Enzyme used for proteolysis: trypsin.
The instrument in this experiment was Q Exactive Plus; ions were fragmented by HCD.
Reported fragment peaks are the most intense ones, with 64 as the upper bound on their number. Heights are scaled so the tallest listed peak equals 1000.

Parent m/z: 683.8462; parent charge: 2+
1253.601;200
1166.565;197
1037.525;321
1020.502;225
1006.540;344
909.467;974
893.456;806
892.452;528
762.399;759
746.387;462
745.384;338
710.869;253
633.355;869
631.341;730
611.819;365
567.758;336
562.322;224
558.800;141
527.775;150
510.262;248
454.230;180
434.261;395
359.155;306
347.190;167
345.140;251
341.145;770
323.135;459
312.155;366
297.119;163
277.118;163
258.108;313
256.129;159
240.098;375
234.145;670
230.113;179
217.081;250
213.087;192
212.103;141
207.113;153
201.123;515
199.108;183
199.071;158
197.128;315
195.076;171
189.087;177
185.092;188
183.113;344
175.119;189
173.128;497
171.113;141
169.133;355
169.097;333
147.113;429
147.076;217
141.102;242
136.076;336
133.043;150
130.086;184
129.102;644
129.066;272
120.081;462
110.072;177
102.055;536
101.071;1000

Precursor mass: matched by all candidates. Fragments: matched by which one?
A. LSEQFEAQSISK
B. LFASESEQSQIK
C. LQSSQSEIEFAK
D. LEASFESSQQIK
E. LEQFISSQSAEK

A, LSEQFEAQSISK. Ion matches (b and y): 11 for A, 2 for B, 2 for C, 2 for D and 5 for E.

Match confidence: 0.99
Matched peaks: 101.071 = immonium Q; 909.467 = y8; 633.355 = y6; 762.399 = y7; 234.145 = y2; 129.102 = y1-18; 102.055 = immonium E; 201.123 = b2; 173.128 = a2; 120.081 = immonium F; 147.113 = y1; 434.261 = y4; 312.155 = b3-18; 183.113 = b2-18; 1037.525 = y9; 345.140 = int SEQ; 510.262 = y9-18^2; 1020.502 = y9-17; 562.322 = y5; 1253.601 = y11; 1166.565 = y10; 130.086 = y1-17
Probably co-isolated: ETQIFNPSSGGVK (2+, m/z 682.35): 359.155 = b3; 631.341 = y7; 745.384 = y8; 892.452 = y9